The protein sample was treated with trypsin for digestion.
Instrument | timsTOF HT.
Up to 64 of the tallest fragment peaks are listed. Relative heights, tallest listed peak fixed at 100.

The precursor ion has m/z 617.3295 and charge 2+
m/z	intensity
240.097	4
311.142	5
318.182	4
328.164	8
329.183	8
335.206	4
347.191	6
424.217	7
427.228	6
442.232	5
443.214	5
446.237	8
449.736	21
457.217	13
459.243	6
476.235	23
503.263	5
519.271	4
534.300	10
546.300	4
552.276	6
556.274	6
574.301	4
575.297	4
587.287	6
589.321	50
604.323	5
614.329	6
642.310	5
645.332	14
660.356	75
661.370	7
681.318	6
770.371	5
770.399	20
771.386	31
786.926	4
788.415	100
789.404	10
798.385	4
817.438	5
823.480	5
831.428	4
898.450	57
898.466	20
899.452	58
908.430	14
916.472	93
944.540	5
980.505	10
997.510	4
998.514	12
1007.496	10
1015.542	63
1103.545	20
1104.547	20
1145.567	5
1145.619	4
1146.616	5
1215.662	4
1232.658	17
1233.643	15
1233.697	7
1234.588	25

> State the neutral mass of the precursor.
First m/z − 1.00728, then × 2: 1232.644 Da.

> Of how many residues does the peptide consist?
Peptide length = 11 residues.

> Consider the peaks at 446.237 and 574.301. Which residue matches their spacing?
Gap of 128.064 observed, consistent with residue mass 128.059 for glutamine (Q).

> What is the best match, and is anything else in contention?
AFVQQAIEEAK (prob. 99%)

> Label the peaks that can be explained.
347.191 y3, 476.235 y4, 589.321 y5, 660.356 y6, 788.415 y7, 916.472 y8, 1015.542 y9, 318.182 b3, 446.237 b4, 574.301 b5, 645.332 b6, 329.183 y3-H2O, 770.399 y7-H2O, 771.386 y7-NH3, 898.466 y8-H2O, 899.452 y8-NH3, 449.736 y8-H2O++, 1145.567 y10-NH3, 546.300 a5, 1233.643 p, 328.164 internal QQA, 427.228 internal VQQA, 442.232 internal QAIE, 443.214 internal AIEE, 503.263 internal FVQQ

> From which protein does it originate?
Isocitrate dehydrogenase [NADP] (D1631_09375, A0A3M7TF30), residues 235 to 245; number of other genes with the same peptide: 1.

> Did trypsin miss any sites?
None.

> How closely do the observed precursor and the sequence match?
Error in ppm: +3.5 (calculated m/z 617.3273).

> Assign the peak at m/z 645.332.
m/z 645.332 is labelled b6, which refers to the first 6 residues (AFVQQA), charge 1+.